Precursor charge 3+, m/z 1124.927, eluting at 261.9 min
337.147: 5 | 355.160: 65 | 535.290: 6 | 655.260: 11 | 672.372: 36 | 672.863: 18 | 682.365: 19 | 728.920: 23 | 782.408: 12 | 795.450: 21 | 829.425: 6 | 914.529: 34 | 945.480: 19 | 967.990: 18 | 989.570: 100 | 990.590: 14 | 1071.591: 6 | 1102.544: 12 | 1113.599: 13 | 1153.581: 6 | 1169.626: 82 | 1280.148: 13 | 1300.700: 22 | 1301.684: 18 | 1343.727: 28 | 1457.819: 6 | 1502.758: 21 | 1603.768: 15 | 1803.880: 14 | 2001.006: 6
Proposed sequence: LATISGHPLVPAADLIEATSDMGAFVLFSGMLK (0.90)
Modified residues: none | Formula: C153H246N36O45S2 | Share of listed intensity explained: 68% | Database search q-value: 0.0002 | Protein: Aspartate ammonia-lyase (aspA, Q88C45) | Residues: 259-291 | Neutral mass: 3371.759 Da | Residues the ladder does not order: L1-V10, P11-D14, E17-A18, S20-D21, G23-V26, S29-K33
Identified fragments:
  355.160 PAAD internal
  535.290 y5
  672.372 b14++
  682.365 y6
  728.920 b15++
  795.450 y7
  989.570 b10
  1169.626 y11
  1300.700 y12
  1343.727 b14
  1502.758 y14
  1603.768 y15
  1803.880 y17

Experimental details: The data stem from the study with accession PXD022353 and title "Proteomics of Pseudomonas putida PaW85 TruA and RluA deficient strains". Source organism: Pseudomonas putida KT2440. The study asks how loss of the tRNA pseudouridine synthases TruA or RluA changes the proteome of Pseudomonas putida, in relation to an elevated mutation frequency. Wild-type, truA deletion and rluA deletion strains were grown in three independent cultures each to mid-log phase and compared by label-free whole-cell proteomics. Recorded for this sample: strain: PaW85 (KT2440 isogenic); material: whole cells; genotype: truA deletion; medium: M9 glucose + casamino acids; time: mid-log phase. Protein digestion was performed with trypsin. Tandem mass spectra were obtained on LTQ Orbitrap XL.